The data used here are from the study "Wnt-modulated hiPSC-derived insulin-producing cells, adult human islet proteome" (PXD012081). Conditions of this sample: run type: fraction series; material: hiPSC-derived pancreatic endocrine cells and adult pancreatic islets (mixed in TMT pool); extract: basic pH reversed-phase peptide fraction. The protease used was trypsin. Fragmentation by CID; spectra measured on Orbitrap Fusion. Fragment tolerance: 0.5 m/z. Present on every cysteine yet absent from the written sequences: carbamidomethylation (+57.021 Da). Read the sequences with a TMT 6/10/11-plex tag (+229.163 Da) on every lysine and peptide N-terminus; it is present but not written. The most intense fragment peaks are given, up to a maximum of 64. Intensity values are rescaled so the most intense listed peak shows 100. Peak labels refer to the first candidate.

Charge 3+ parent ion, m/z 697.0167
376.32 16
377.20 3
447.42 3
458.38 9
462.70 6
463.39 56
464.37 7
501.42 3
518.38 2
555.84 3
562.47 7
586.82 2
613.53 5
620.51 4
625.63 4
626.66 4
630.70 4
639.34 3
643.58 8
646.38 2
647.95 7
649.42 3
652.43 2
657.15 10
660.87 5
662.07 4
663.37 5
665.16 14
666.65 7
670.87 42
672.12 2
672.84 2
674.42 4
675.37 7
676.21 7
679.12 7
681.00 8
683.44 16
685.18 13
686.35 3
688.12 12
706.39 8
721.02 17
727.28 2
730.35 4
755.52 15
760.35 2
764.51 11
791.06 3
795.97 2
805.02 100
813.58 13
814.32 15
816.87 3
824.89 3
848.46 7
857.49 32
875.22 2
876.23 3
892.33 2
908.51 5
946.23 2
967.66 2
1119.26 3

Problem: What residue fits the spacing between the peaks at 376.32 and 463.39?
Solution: The gap equals 87.07 and corresponds to serine (S), which has a residue mass of 87.03.

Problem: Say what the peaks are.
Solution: 376.32 -> y_1 +K, 463.39 -> y_2 +S, 562.47 -> y_3 +V, 649.42 -> y_4 +S, 458.38 -> b_2 +DI, 657.15 -> b_9^2+, 721.02 -> b_11^2+ +AG, 764.51 -> b_12^2+ +S, 814.32 -> b_13^2+ +V, 857.49 -> b_14^2+ +S, 652.43 -> b_4-17, 683.44 -> b_10-18^2+, 755.52 -> b_12-18^2+, 805.02 -> b_13-18^2+, 377.20 -> y_1 isotope, 464.37 -> y_2 isotope

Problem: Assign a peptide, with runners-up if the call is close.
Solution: DIPNM(ox)FM(ox)DSAGSVSK
Confidence: 0.99

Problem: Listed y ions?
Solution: y1, y2, y3 and y4.

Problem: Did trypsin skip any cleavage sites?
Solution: Zero missed sites.

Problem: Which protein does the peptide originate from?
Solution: Erlin-2 (ERLIN2, O94905), residues 300 to 314.